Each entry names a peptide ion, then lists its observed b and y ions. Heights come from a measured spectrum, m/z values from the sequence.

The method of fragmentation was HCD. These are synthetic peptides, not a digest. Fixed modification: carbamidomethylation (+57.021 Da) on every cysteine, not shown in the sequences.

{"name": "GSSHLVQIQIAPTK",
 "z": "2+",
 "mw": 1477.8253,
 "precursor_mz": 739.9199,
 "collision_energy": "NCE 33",
 "mz": [145.061, 147.113, 248.160, 345.213, 355.185, 369.152, 411.727, 416.250, 475.756, 482.236, 529.334, 532.298, 567.817, 581.304, 624.377, 657.393, 667.893, 709.363, 711.409, 770.477, 822.447, 898.536, 950.505, 997.604, 1063.589, 1110.688, 1134.627, 1247.747],
 "ab": [6, 186, 194, 999, 37, 351, 49, 433, 84, 471, 95, 15, 9, 292, 107, 80, 25, 252, 7, 88, 178, 158, 217, 303, 85, 148, 122, 13],
 "ann": ["b2+", "y1+", "y2+", "y3+", "b7++", "b4+", "b8++", "y4+", "b9++", "b5+", "y5+", "b10++", "b11++", "b6+", "y11++", "y6+", "y12++", "b7+", "y13++", "y7+", "b8+", "y8+", "b9+", "y9+", "b10+", "y10+", "b11+", "y11+"]}

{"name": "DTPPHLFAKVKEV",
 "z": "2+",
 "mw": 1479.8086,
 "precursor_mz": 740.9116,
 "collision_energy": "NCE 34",
 "mz": [118.086, 217.082, 247.129, 314.135, 375.224, 411.187, 467.292, 474.292, 535.821, 548.246, 584.348, 602.387, 617.851, 632.874, 661.330, 673.424, 682.372, 683.398, 808.399, 820.493, 879.436, 933.577, 1007.531, 1070.636, 1106.599, 1167.688, 1264.741],
 "ab": [21, 84, 33, 30, 376, 25, 35, 74, 265, 79, 310, 75, 41, 999, 65, 55, 62, 105, 37, 148, 38, 97, 34, 84, 26, 172, 31],
 "ann": ["y1+", "b2+", "y2+", "b3+", "y3+", "b4+", "y8++", "y4+", "y9++", "b5+", "y10++", "y5+", "b11++", "y11++", "b6+", "y6+", "b12++", "y12++", "b7+", "y7+", "b8+", "y8+", "b9+", "y9+", "b10+", "y10+", "y11+"]}

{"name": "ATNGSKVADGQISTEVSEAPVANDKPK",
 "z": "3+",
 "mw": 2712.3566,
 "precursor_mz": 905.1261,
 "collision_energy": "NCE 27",
 "mz": [173.092, 244.166, 434.748, 515.252, 571.794, 578.304, 658.352, 730.355, 779.889, 786.399, 844.416, 868.489, 887.926, 939.526, 1029.496, 1068.568, 1142.580, 1155.600, 1254.669, 1383.711, 1459.702],
 "ab": [108, 124, 185, 282, 199, 172, 147, 205, 155, 121, 96, 999, 191, 316, 307, 320, 226, 554, 228, 97, 143],
 "ann": ["b2+", "y2+", "y8++", "b11++", "b12++", "y11++", "b7+", "b15++", "b16++", "y15++", "b9+", "y8+", "b18++", "y9+", "b11+", "y10+", "b12+", "y11+", "y12+", "y13+", "b15+"]}

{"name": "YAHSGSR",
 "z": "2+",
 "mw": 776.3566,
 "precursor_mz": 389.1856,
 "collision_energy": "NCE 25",
 "mz": [175.119, 235.108, 272.135, 307.654, 319.172, 372.167, 406.204, 459.199, 543.263, 614.300],
 "ab": [37, 68, 999, 287, 85, 130, 419, 7, 297, 99],
 "ann": ["y1+", "b2+", "y5++", "y6++", "y3+", "b3+", "y4+", "b4+", "y5+", "y6+"]}

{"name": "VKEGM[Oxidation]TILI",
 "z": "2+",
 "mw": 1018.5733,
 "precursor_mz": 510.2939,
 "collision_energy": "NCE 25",
 "mz": [132.102, 228.171, 245.186, 331.663, 357.213, 358.270, 388.205, 444.747, 561.270, 662.318, 775.402, 792.417, 888.486, 920.512],
 "ab": [466, 112, 755, 22, 20, 7, 199, 124, 72, 175, 999, 46, 712, 43],
 "ann": ["y1+", "b2+", "y2+", "b6++", "b3+", "y3+", "b7++", "b8++", "b5+", "b6+", "b7+", "y7+", "b8+", "y8+"]}

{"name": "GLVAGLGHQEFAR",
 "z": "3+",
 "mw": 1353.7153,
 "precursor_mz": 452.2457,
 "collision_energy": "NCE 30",
 "mz": [171.113, 175.119, 246.156, 270.181, 341.218, 393.224, 394.196, 422.707, 479.249, 507.759, 522.267, 543.278, 592.812, 650.326, 787.385, 844.406, 1014.512],
 "ab": [307, 79, 19, 164, 19, 54, 126, 192, 107, 619, 75, 999, 476, 172, 61, 137, 32],
 "ann": ["b2+", "y1+", "y2+", "b3+", "b4+", "y3+", "y6++", "y7++", "y8++", "y9++", "y4+", "y10++", "y11++", "y5+", "y6+", "y7+", "y9+"]}

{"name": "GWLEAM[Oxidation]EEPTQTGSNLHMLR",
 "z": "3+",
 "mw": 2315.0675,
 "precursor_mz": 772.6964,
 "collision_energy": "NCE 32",
 "mz": [175.119, 244.108, 288.203, 357.192, 419.243, 435.734, 556.302, 677.848, 742.370, 880.409, 915.927, 927.483, 1028.531, 1156.589, 1257.637, 1354.690, 1612.775],
 "ab": [280, 999, 151, 200, 230, 85, 215, 492, 94, 177, 118, 481, 465, 146, 121, 829, 80],
 "ann": ["y1+", "b2+", "y2+", "b3+", "y3+", "y7++", "y4+", "y12++", "y13++", "y15++", "y16++", "y8+", "y9+", "y10+", "y11+", "y12+", "y14+"]}

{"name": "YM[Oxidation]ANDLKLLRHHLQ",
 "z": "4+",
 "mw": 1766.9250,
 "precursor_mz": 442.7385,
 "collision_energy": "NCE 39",
 "mz": [147.076, 260.160, 311.106, 382.143, 386.580, 397.219, 402.235, 458.777, 496.186, 522.825, 534.278, 579.367, 611.213, 636.880, 690.379, 693.902, 729.420, 803.464, 916.548, 1044.642],
 "ab": [999, 321, 287, 49, 18, 182, 36, 166, 14, 181, 67, 80, 28, 40, 89, 31, 19, 152, 164, 58],
 "ann": ["y1+", "y2+", "b2+", "b3+", "y9+++", "y3+", "y6++", "y7++", "b4+", "y8++", "y4+", "y9++", "b5+", "y10++", "y5+", "y11++", "y12++", "y6+", "y7+", "y8+"]}

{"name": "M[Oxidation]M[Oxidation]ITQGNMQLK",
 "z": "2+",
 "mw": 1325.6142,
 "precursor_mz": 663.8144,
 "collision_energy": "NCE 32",
 "mz": [147.113, 260.197, 295.078, 388.255, 408.162, 509.210, 519.296, 590.297, 633.339, 690.360, 808.333, 818.419, 919.467, 1032.551, 1180.516],
 "ab": [834, 241, 873, 82, 265, 118, 131, 63, 112, 476, 50, 230, 999, 463, 79],
 "ann": ["y1+", "y2+", "b2+", "y3+", "b3+", "b4+", "y4+", "y10++", "y5+", "y6+", "b7+", "y7+", "y8+", "y9+", "b10+"]}